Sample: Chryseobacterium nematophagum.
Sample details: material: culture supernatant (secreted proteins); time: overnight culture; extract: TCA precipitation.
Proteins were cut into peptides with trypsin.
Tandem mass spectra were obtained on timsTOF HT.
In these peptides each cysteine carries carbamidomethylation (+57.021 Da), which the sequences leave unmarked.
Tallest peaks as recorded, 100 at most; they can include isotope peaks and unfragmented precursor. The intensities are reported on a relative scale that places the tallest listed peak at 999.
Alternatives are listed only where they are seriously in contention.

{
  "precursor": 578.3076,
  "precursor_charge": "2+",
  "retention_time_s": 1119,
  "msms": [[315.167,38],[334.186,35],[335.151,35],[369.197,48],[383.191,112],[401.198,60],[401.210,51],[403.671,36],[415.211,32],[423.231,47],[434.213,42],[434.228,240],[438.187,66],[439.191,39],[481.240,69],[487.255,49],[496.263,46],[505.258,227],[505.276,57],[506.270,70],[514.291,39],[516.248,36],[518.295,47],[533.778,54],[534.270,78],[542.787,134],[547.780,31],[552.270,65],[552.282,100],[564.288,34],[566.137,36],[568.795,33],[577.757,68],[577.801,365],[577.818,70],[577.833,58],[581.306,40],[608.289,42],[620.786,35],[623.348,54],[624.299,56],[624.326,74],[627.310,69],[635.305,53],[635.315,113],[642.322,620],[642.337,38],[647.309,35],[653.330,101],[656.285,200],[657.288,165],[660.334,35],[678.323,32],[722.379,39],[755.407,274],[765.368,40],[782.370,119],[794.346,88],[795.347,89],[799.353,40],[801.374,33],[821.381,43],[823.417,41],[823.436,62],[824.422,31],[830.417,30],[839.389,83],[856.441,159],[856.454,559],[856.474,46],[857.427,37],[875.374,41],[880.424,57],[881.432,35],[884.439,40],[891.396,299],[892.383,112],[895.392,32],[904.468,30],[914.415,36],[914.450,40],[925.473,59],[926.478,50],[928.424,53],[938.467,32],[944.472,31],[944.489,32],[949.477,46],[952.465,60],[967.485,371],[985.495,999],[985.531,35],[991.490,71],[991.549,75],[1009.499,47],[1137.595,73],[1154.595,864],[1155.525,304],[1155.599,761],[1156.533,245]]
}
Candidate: AVETIHATEGK [almost certain, 99%]
Mods: none | Formula: C49H82N14O18 | Cleavages seen: 10 of 10 | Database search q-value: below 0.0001 | Observed mass: 1154.601 Da | Order not shown by the fragments: none
Peak labels: y9 = 985.495, p = 1155.599, y6 = 642.322, y8 = 856.454, y9-H2O = 967.485, y7 = 755.407, y4 = 434.228, y5 = 505.258, y10++ = 542.787, b4-H2O = 383.191, y10-NH3++ = 534.270, b10-H2O = 991.490, internal ETIH = 481.240, b8 = 823.436, b4 = 401.198, b9 = 952.465, y6-H2O = 624.299, y10-H2O++ = 533.778, y5-H2O = 487.255, y7-H2O++ = 369.197, b10 = 1009.499, b5 = 514.291, b7 = 722.379, y3-H2O = 315.167